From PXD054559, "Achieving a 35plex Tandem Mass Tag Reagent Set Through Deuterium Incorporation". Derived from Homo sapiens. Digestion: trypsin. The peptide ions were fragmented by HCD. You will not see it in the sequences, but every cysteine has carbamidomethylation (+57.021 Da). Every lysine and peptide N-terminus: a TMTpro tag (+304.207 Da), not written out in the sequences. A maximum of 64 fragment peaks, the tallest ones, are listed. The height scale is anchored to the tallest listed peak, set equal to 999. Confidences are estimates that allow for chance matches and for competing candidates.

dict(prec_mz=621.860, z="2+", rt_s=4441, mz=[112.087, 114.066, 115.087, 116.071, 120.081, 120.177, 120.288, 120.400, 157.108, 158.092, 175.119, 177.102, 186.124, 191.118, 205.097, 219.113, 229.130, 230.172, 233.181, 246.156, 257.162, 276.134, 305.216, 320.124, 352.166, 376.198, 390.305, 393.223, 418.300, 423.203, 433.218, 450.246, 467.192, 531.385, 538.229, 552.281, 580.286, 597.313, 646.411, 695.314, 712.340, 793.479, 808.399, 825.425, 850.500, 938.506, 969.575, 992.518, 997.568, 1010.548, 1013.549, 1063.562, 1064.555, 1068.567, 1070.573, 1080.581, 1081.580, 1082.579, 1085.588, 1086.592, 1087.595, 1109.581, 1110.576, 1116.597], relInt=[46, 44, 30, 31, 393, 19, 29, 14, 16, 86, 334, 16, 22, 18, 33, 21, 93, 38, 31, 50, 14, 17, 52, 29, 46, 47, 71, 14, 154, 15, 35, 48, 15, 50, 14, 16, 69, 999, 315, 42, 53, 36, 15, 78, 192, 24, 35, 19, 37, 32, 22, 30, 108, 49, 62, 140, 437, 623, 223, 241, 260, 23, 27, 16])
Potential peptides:
#1 IIDFGFAR, probability 0.99
Modified residues: only the fixed ones | Formula: C53[13C]7H92N12[15N]2O14 | Share of listed intensity explained: 58% | Backbone bonds with an ion: 7 of 7 | Measured neutral mass: 1241.705 Da | Residues the ladder does not order: none
Assignments: Imm-R-NH3 112.087, Imm-F 120.081, y1-H2O 157.108, y1-NH3 158.092, y1 175.119, internal FG-CO 177.102, internal FA-CO 191.118, internal FG 205.097, internal FA 219.113, y2-NH3 229.130, y2 246.156, internal GFA 276.134, cleaved tag 305.216, internal DFG 320.124, internal FGF 352.166, y3-NH3 376.198, a1 390.305, y3 393.223, b1 418.300, internal FGFA 423.203, y4-NH3 433.218, y4 450.246, internal DFGF 467.192, b2 531.385, y5-NH3 580.286, y5 597.313, b3 646.411, y6-NH3 695.314, y6 712.340, b4 793.479, y7-NH3 808.399, y7 825.425, b5 850.500, a6 969.575, b6 997.568